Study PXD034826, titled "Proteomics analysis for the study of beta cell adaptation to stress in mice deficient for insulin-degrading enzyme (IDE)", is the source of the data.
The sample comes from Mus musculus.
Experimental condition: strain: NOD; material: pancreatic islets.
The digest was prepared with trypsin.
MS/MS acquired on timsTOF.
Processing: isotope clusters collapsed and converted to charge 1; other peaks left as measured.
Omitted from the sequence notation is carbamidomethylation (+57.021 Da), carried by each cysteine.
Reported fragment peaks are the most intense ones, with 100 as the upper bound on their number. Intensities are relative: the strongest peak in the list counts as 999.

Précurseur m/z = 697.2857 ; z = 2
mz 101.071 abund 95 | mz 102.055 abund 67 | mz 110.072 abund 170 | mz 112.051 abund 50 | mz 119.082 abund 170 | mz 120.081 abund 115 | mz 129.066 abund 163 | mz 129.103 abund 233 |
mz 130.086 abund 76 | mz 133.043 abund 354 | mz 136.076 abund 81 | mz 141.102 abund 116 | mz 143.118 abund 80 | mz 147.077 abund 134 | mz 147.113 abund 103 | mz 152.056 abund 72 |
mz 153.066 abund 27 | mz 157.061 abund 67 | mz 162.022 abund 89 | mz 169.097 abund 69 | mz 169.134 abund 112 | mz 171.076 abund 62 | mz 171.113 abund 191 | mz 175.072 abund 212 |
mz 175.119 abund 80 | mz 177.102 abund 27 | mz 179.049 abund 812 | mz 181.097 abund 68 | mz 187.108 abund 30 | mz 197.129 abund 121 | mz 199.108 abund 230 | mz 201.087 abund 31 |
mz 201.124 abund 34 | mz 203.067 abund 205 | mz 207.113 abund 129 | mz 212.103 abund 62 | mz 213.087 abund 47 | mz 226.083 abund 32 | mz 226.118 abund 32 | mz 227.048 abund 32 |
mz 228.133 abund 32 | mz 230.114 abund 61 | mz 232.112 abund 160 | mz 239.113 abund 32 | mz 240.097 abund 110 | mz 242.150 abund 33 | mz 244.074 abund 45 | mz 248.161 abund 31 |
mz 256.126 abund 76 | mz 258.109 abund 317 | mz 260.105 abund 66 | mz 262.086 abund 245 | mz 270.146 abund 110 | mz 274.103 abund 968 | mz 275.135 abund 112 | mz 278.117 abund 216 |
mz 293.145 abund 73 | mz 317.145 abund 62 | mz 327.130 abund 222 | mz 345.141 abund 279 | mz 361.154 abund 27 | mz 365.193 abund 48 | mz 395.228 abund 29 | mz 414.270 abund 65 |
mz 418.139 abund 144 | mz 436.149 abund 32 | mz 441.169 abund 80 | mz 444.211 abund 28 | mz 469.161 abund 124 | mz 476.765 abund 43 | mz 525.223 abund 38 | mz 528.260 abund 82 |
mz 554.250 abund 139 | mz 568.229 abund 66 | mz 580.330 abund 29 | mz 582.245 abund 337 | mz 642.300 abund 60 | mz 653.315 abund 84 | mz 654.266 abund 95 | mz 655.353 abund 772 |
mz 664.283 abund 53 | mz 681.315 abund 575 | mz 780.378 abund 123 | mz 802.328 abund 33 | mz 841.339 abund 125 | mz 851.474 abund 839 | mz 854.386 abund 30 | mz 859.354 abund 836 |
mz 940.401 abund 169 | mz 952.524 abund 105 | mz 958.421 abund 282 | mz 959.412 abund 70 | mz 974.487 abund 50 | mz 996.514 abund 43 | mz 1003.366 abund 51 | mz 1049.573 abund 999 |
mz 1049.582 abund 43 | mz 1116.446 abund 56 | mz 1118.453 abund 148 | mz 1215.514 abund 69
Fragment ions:
y1	179.049
y2	278.117
y4	528.260
y5	642.300
y6	802.328
y7	859.354
y8	958.421
y9	1118.453
b2	175.072
b4	436.149
b9	1003.366
b10	1116.446
b11	1215.514
y2-H2O	260.105
b2-H2O	157.061
b3-H2O	258.109
b4-H2O	418.139
a2	147.077
int. TCV	361.154
int. NHL	365.193
int. GCNH	469.161
int. CNHL	525.223
Imm-H	110.072
Imm-C(cam)	133.043
Candidates:
1. SSTCVGCNHLVC (confidence 99%)
Modified residues: only the fixed ones; Calculated mass: 1392.5584 Da; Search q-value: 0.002; Protein: Synaptotagmin-like protein 4 (Sytl4, Q9R0Q1); Species: Mus musculus; Residues the ladder does not order: none